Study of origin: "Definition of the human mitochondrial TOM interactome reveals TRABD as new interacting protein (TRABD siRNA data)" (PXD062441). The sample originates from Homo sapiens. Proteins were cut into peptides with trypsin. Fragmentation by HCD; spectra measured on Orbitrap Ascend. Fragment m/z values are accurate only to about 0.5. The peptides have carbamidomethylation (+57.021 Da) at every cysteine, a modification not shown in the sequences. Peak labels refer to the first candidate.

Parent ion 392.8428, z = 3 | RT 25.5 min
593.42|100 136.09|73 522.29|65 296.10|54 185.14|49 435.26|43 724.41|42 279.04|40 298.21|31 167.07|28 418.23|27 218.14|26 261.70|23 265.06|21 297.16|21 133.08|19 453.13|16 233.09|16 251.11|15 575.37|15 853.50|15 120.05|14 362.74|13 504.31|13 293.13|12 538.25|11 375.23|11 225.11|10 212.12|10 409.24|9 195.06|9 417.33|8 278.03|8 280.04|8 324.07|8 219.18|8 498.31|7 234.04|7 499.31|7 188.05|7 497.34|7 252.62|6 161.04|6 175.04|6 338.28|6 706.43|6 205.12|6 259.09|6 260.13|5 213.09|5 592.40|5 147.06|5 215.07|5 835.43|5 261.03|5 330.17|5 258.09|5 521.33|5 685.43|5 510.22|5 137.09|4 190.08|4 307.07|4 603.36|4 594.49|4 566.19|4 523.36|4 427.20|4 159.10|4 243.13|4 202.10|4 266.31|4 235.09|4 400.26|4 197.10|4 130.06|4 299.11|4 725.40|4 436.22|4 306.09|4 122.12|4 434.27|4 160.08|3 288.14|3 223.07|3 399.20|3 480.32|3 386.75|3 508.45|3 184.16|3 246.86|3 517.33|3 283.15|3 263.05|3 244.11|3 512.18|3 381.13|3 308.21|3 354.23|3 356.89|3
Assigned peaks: 133.08 is a1; 136.09 is imm Y; 167.07 is y1-18; 185.14 is y1; 218.14 is y3^2; 261.70 is y4^2; 296.10 is a2; 298.21 is y2; 306.09 is b2-18; 324.07 is b2; 362.74 is y6^2 or b6-18^2; 417.33 is y3-18; 418.23 is y3-17 or y7-18^2; 427.20 is y7^2; 435.26 is y3; 436.22 is y3 isotope; 453.13 is b3; 504.31 is y4-18; 522.29 is y4; 523.36 is y4 isotope; 575.37 is y5-18; 593.42 is y5; 594.49 is y5 isotope; 724.41 is y6; 725.40 is y6 isotope; 853.50 is y7
Peptide call: CYEMASHLR[Label:13C(6)15N(4)]
Certainty: very high, 99%
Close rivals: none in contention
Modifications: a heavy SILAC label on R9
Chemical formula: C42[13C]6H75N11[15N]4O15S2
Theoretical neutral mass: 1175.5091 Da
Mass error: -2.2 ppm
Intensity explained: 59%
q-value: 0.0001
Source protein: Profilin-1 (PFN1, P07737)
Location: 128-136
Taxon: Homo sapiens
Order not shown by the fragments: C1-Y2